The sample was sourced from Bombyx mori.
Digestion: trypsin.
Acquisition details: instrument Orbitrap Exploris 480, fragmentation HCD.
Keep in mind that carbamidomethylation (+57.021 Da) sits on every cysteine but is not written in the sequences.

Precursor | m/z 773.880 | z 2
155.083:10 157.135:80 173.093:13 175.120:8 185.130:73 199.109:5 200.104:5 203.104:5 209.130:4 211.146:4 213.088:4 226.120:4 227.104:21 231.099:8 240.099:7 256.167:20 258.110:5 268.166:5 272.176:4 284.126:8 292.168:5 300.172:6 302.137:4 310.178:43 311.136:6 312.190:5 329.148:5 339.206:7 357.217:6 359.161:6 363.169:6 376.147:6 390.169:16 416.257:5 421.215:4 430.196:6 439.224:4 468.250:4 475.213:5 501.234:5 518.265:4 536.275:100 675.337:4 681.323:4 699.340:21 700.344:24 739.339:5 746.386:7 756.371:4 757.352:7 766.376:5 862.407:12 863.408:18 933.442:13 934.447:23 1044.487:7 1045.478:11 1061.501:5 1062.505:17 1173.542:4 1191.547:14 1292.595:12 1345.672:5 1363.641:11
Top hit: ALATQ(deam)QAYYPEYK (prob. 95%)
Modified residues: deamidation on Q5
Elemental formula: C72H103N15O23
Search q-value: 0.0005
Measured neutral mass: 1545.745 Da
Residues whose order the peaks leave open: A1-L2, Y12-K13
Marked peaks:
310.18	y2
439.22	y3
536.28	y4
699.34	y5
862.41	y6
933.44	y7
1061.50	y8
185.13	b2
256.17	b3
357.22	b4
292.17	y2-H2O
421.22	y3-H2O
518.27	y4-H2O
681.32	y5-H2O
339.21	b4-H2O
468.25	b5-H2O
157.14	a2
155.08	internal AT-H2O
173.09	internal AT
199.11	internal PE-CO
200.10	internal QA
203.10	internal TQ(deam)-CO
213.09	internal TQ(deam)-H2O
227.10	internal PE
231.10	internal TQ(deam)
258.11	internal Q(deam)Q
284.13	internal ATQ(deam)-H2O
302.14	internal ATQ(deam)
329.15	internal Q(deam)QA
359.16	internal TQ(deam)Q
363.17	internal QAY
390.17	internal YPE
430.20	internal ATQ(deam)Q